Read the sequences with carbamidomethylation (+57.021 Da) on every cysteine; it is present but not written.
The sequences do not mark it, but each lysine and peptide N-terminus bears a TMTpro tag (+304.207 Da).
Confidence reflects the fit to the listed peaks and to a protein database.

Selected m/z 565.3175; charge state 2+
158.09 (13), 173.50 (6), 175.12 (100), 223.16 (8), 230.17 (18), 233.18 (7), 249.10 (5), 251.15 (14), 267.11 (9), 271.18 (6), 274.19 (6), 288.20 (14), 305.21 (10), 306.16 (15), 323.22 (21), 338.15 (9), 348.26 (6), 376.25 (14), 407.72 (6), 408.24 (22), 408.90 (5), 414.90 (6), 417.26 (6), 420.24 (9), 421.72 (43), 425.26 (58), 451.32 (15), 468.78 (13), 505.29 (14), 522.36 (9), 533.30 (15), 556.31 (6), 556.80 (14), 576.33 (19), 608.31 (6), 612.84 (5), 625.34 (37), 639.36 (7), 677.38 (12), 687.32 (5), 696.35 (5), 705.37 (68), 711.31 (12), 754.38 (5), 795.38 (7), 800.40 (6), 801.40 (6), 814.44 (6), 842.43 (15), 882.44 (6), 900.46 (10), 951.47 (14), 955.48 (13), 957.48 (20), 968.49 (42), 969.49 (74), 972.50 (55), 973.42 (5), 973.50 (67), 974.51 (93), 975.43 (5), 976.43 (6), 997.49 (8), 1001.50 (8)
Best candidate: AEAEHLR
Confidence: near certain
Other possibilities: none close
PTMs: only the fixed ones
Formula: C42[13C]7H81N13[15N]2O15
Precursor mass error: -0.7 ppm
Matched intensity: 43%
Bond coverage: 6 of 6
From protein: Homer protein homolog 3 (Homer3, Q9Z2X5)
Position in protein: 221-227
Organism: Rattus norvegicus
Measured neutral mass: 1128.620 Da
Order not shown by the fragments: none
What each peak is:
158.09 13 y1-NH3
173.50 6 ?
175.12 100 y1
223.16 8 ?
230.17 18 ?
233.18 7 ?
249.10 5 ?
251.15 14 ?
267.11 9 ?
271.18 6 y2-NH3
274.19 6 ?
288.20 14 y2
305.21 10 intact tag
306.16 15 ?
323.22 21 ?
338.15 9 int. AEH
348.26 6 a1
376.25 14 b1
407.72 6 ?
408.24 22 y3-NH3
408.90 5 ?
414.90 6 ?
417.26 6 ?
420.24 9 ?
421.72 43 b5++
425.26 58 y3
451.32 15 ?
468.78 13 ?
505.29 14 b2
522.36 9 ?
533.30 15 ?
556.31 6 parent-H2O++
556.80 14 parent-NH3++
576.33 19 b3
608.31 6 y5-NH3
612.84 5 ?
625.34 37 y5
639.36 7 ?
677.38 12 a4
687.32 5 ?
696.35 5 ?
705.37 68 b4
711.31 12 ?
754.38 5 y6
795.38 7 ?
800.40 6 ?
801.40 6 ?
814.44 6 a5
842.43 15 b5
882.44 6 ?
900.46 10 ?
951.47 14 ?
955.48 13 ?
957.48 20 ?
968.49 42 ?
969.49 74 ?
972.50 55 ?
973.42 5 ?
973.50 67 ?
974.51 93 ?
975.43 5 ?
976.43 6 ?
997.49 8 ?
1001.50 8 ?

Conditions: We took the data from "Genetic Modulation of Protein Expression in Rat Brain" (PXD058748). Sample from Rattus norvegicus. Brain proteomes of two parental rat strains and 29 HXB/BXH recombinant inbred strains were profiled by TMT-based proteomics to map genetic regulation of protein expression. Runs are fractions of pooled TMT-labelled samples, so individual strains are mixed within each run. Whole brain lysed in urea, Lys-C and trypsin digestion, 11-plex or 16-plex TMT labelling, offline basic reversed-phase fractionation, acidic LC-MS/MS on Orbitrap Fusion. The sample: material: whole brain. Digestion was done with trypsin. These are HCD spectra acquired on Orbitrap Fusion.